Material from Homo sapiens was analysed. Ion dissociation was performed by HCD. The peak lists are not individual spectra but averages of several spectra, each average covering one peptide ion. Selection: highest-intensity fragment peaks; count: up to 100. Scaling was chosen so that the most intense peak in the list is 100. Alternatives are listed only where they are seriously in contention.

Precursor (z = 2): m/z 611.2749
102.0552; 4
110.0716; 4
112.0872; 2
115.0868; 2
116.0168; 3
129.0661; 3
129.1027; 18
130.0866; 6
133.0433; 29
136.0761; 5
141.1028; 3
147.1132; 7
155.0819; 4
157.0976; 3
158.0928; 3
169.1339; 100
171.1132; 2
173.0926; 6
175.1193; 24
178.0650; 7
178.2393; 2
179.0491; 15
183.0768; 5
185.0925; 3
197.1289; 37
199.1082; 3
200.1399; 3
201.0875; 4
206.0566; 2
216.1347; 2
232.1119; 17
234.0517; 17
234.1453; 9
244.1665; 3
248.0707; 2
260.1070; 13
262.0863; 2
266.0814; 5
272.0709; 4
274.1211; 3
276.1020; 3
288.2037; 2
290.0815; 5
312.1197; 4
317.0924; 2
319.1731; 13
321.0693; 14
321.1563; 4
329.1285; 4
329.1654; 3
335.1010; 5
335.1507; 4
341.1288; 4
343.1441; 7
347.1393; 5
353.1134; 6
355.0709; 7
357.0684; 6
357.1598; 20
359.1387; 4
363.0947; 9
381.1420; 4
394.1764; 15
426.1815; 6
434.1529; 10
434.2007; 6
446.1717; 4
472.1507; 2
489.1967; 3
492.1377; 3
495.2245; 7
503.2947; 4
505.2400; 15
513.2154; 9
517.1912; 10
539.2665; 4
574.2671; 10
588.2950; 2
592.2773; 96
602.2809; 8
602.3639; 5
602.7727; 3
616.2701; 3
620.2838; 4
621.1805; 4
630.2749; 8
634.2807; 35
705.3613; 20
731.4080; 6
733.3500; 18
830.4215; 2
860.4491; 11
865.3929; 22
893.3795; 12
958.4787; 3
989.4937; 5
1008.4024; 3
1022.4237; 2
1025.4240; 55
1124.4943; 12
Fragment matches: y1 at 147.11, y2 at 234.15, y3 at 394.18, y4 at 495.22, y5 at 592.28, y6 at 705.36, y7 at 865.39, y8 at 1025.42, y8++ at 513.22, y9 at 1124.49, b2 at 197.13, b3 at 357.16, b4 at 517.19, b5 at 630.27, y1-H2O at 129.10, y1-NH3 at 130.09, y2-H2O at 216.13, y5-H2O at 574.27, y8-NH3 at 1008.40, a2 at 169.13, a3 at 329.17, a4 at 489.20, a5 at 602.28, internal PT-CO at 171.11, internal PT at 199.11, internal VC[Carbamidomethyl]-CO at 232.11, internal C[Carbamidomethyl]S at 248.07, internal VC[Carbamidomethyl] at 260.11, internal TC[Carbamidomethyl] at 262.09, internal C[Carbamidomethyl]L at 274.12, internal C[Carbamidomethyl]C[Carbamidomethyl] at 321.07, internal PTC[Carbamidomethyl]-H2O at 341.13, internal PTC[Carbamidomethyl] at 359.14, internal C[Carbamidomethyl]C[Carbamidomethyl]L at 434.15, internal PTC[Carbamidomethyl]S at 446.17, C(cam) immonium at 133.04
Sequence: PVC[Carbamidomethyl]C[Carbamidomethyl]LPTC[Carbamidomethyl]SK
Probability: 0.99
Mods: carbamidomethylation on C3, carbamidomethylation on C4 and carbamidomethylation on C8; Calculated mass: 1220.5352 Da; Explained intensity: 61%